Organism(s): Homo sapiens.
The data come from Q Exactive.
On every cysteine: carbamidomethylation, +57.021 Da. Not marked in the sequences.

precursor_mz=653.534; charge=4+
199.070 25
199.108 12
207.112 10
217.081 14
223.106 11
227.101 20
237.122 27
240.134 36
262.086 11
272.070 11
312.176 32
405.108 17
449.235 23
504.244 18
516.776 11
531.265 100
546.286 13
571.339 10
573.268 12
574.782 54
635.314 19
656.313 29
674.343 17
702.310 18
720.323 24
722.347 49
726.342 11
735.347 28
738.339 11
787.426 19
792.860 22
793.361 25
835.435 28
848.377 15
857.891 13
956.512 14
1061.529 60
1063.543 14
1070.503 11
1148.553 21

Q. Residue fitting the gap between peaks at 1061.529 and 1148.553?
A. Subtraction gives 87.024, which matches the residue mass of serine (S) (87.032).

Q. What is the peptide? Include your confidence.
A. EKTYSECEDGTYSPEISWHHR
Est. probability: 99%

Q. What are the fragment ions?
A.
ion	m/z
internal-SE-H2O	199.070
internal-PE-CO	199.108
internal-SE	217.081
internal-PE	227.101
b2-H2O	240.134
y2	312.176
internal-CED	405.108
y3	449.235
b4-H2O	504.244
y8²⁺	531.265
y9²⁺	574.782
y4	635.314
y10²⁺	656.313
b6-H2O	720.323
y5	722.347
y12-H2O²⁺	726.342
y12²⁺	735.347
y13²⁺	792.860
y13²⁺ isotope	793.361
y6	835.435
y14-H2O²⁺	848.377
y8	1061.529
y9	1148.553

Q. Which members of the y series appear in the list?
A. y2, y3, y4, y5, y6, y8, y9, y10, y12 and y13.